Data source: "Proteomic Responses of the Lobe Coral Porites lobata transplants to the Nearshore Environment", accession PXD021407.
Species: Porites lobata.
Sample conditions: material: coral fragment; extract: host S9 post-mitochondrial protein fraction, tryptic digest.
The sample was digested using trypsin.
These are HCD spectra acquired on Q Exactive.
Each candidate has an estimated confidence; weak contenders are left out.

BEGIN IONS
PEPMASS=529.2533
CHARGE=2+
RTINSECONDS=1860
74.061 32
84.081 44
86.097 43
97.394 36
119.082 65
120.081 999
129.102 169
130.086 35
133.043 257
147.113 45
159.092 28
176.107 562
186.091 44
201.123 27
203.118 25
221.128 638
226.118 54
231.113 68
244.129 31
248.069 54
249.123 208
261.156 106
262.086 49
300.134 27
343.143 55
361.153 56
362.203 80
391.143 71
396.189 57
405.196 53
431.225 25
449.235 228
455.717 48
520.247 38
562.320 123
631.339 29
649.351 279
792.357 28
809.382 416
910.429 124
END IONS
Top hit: FTC(cam)SLSTNK, probability 99%
PTMs: carbamidomethylation on C3; Chemical formula: C44H72N12O16S; Mass error: +1.0 ppm; Intensity explained: 84%; Bond coverage: 8 of 8; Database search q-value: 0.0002; Organism: Porites lobata; Observed mass: 1056.492 Da; Stretches of unproven order: none
Peaks accounted for: 74.061 -> T immonium; 84.081 -> K-NH3 immonium; 86.097 -> L/I immonium; 120.081 -> F immonium; 129.102 -> y1-H2O; 130.086 -> y1-NH3; 133.043 -> C(cam) immonium; 147.113 -> y1; 201.123 -> int SL; 221.128 -> a2; 231.113 -> b2-H2O; 244.129 -> y2-NH3; 248.069 -> int C(cam)S; 249.123 -> b2; 261.156 -> y2; 262.086 -> int TC(cam); 343.143 -> int C(cam)SL-H2O; 361.153 -> int C(cam)SL; 362.203 -> y3; 391.143 -> b3-H2O; 396.189 -> y7-H2O++; 405.196 -> y7++; 431.225 -> y4-H2O; 449.235 -> y4; 455.717 -> y8++; 520.247 -> precursor-H2O++; 562.320 -> y5; 631.339 -> y6-H2O; 649.351 -> y6; 792.357 -> y7-NH3; 809.382 -> y7; 910.429 -> y8